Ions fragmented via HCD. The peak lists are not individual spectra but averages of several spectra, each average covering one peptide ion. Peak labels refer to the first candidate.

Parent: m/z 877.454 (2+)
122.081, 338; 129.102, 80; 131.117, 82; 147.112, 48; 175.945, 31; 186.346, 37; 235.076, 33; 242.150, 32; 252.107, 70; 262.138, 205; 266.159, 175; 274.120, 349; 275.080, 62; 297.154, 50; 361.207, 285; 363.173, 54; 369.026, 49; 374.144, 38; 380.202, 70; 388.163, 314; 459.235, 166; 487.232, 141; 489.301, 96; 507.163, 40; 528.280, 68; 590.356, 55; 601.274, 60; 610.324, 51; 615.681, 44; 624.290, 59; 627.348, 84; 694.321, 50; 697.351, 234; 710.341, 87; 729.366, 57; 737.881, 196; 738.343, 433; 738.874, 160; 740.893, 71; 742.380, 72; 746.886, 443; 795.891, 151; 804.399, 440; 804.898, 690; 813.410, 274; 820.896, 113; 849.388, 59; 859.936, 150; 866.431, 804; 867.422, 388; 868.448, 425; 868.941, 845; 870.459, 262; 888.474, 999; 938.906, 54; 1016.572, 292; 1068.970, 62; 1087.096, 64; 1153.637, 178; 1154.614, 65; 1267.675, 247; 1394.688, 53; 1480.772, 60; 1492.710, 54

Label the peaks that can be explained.
147.112 y1 +K, 262.138 y2 +D, 361.207 y3 +V, 489.301 y4 +K, 888.474 y8, 1016.572 y9 +K, 1153.637 y10 +H, 1267.675 y11 +N, 1480.772 y13 +NV, 740.893 y13++, 274.120 b2 +IC(+57.02), 388.163 b3 +N, 487.232 b4 +V, 601.274 b5 +N, 866.431 b7 +HK, 697.351 b12++, 746.886 b13++ +V, 804.399 b14++ +D, 129.102 y1-H2O, 870.459 y8-H2O, 737.881 b13-H2O++, 795.891 b14-NH3++, 459.235 a4, 868.448 prec-H2O++, 868.941 prec-NH3++, 252.107 int. NH, 266.159 int. HK, 275.080 int. C(+57.02)N, 374.144 int. C(+57.02)NV, 380.202 int. NHK, 528.280 int. PSNTK, 627.348 int. PSNTKV, 804.898 b14++ 13C, 867.422 b7 13C

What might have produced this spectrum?
IC(+57.02)NVNHKPSNTKVDK - very high, 99%